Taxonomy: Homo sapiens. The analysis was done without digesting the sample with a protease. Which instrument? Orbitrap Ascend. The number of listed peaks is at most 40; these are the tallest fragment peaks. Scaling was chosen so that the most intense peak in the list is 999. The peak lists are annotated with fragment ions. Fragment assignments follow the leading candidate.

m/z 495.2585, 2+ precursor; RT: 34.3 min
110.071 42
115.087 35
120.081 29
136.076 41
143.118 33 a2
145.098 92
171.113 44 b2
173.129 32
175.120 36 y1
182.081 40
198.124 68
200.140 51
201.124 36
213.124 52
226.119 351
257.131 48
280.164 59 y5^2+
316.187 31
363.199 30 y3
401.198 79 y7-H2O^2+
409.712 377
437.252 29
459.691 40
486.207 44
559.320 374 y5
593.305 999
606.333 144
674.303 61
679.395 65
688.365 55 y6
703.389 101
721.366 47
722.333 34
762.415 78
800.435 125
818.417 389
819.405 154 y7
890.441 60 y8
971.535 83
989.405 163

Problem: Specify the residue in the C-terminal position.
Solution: Arginine [R].

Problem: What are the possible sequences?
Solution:
1) VAMEPVSTR, probability 99%

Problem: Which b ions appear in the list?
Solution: b2.

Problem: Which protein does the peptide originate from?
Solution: E3 ubiquitin-protein ligase SHPRH (SHPRH, Q149N8), residues 708 to 716.

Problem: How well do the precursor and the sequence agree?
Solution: The calculated m/z is 495.2579, so the error is +1.3 ppm.

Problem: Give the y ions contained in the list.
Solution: y1, y3, y5, y6, y7 and y8.